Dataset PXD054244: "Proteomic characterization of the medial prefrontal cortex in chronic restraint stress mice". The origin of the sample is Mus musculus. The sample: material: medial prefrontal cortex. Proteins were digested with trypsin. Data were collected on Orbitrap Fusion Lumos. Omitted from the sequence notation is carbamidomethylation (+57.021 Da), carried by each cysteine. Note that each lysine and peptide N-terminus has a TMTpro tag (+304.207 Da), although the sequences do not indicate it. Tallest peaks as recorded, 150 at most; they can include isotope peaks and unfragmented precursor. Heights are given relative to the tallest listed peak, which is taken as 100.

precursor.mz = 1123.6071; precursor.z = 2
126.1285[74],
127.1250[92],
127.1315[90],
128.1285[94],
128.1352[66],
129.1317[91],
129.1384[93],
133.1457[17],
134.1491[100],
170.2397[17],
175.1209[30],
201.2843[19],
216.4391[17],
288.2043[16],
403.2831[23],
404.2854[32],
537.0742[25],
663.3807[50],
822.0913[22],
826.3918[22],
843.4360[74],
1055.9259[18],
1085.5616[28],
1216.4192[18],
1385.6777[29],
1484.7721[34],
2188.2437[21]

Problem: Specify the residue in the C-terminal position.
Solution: Residue: arginine (R).

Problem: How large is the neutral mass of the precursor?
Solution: 2245.200 Da = 2 × (m/z − 1.00728).

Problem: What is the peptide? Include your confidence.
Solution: VMQVVNWLEGPGSEQLR
P(correct): 0.99

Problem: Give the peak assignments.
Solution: 126.1285 -> tag reporter | 127.1250 -> tag reporter | 127.1315 -> tag reporter | 128.1285 -> tag reporter | 128.1352 -> tag reporter | 129.1317 -> tag reporter | 129.1384 -> tag reporter | 133.1457 -> tag reporter | 134.1491 -> tag reporter | 175.1209 -> y1 | 288.2043 -> y2 | 404.2854 -> b1 | 663.3807 -> b3 | 826.3918 -> y8-NH3 | 843.4360 -> y8 | 1085.5616 -> y10 | 1385.6777 -> y12 | 1484.7721 -> y13

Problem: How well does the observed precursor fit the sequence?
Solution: Calc. m/z 1123.5998, error +6.5 ppm.

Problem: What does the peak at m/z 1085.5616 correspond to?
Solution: m/z 1085.5616 is identified as y10, representing the last 10 residues (LEGPGSEQLR), charge 1+.